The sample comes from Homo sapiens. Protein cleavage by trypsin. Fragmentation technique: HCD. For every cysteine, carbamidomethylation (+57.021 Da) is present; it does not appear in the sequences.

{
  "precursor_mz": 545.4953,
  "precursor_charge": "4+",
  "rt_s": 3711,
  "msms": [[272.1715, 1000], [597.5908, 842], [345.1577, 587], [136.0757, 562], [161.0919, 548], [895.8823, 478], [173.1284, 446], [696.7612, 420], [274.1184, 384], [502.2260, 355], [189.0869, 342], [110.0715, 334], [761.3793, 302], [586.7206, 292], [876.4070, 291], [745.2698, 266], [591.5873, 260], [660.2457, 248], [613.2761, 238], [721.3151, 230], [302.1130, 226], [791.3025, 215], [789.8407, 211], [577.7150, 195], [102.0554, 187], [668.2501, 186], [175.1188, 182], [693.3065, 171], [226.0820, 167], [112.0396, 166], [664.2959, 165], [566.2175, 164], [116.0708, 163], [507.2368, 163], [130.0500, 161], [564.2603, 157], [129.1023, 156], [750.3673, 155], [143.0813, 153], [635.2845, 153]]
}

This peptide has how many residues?
20 residues long.

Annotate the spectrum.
[(102.0554, "imm E"), (110.0715, "imm H"), (161.0919, "a2"), (175.1188, "y1"), (189.0869, "b2"), (507.2368, "y9++"), (566.2175, "int PN(deam)HSE"), (597.5908, "y16+++"), (613.2761, "y11++"), (635.2845, "y17+++"), (664.2959, "y18+++"), (693.3065, "y19+++"), (721.3151, "y13++"), (761.3793, "y7"), (789.8407, "y14++"), (876.4070, "y8"), (895.8823, "y16++")]

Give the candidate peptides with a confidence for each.
* TSSLPN(deam)HSEPDHDTDAGLER | high

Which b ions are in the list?
b2.